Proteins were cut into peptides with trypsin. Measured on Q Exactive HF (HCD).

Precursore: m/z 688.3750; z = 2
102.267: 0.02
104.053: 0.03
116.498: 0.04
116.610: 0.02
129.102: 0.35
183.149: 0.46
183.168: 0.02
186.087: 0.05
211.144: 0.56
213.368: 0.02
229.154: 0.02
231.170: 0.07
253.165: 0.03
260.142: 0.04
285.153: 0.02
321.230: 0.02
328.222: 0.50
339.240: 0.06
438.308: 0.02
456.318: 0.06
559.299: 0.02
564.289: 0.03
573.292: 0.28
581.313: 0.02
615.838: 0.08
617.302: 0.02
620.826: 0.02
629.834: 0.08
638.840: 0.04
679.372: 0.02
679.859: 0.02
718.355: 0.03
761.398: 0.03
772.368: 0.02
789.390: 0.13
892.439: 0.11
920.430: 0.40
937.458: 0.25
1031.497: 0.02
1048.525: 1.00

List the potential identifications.
LRESMTAMKPIV
Probability correct: 99%
Not ruled out: n/a

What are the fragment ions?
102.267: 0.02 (unassigned)
104.053: 0.03 (imm M)
116.498: 0.04 (unassigned)
116.610: 0.02 (unassigned)
129.102: 0.35 (unassigned)
183.149: 0.46 (int PI-CO)
183.168: 0.02 (unassigned)
186.087: 0.05 (unassigned)
211.144: 0.56 (int PI)
213.368: 0.02 (unassigned)
229.154: 0.02 (unassigned)
231.170: 0.07 (y2)
253.165: 0.03 (b2-NH3)
260.142: 0.04 (int MK)
285.153: 0.02 (unassigned)
321.230: 0.02 (unassigned)
328.222: 0.50 (y3)
339.240: 0.06 (int KPI)
438.308: 0.02 (y4-H2O)
456.318: 0.06 (y4)
559.299: 0.02 (unassigned)
564.289: 0.03 (b10-H2O 2+)
573.292: 0.28 (b10 2+)
581.313: 0.02 (unassigned)
615.838: 0.08 (unassigned)
617.302: 0.02 (b5)
620.826: 0.02 (b11-H2O 2+)
629.834: 0.08 (b11 2+)
638.840: 0.04 (unassigned)
679.372: 0.02 (prec-H2O 2+)
679.859: 0.02 (prec-NH3 2+)
718.355: 0.03 (b6)
761.398: 0.03 (a7)
772.368: 0.02 (b7-NH3)
789.390: 0.13 (b7)
892.439: 0.11 (a8)
920.430: 0.40 (b8)
937.458: 0.25 (unassigned)
1031.497: 0.02 (b9-NH3)
1048.525: 1.00 (b9)

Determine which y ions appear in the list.
y2, y3 and y4.

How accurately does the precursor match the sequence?
Compared with the calculated m/z (688.3754), the error amounts to -0.6 ppm.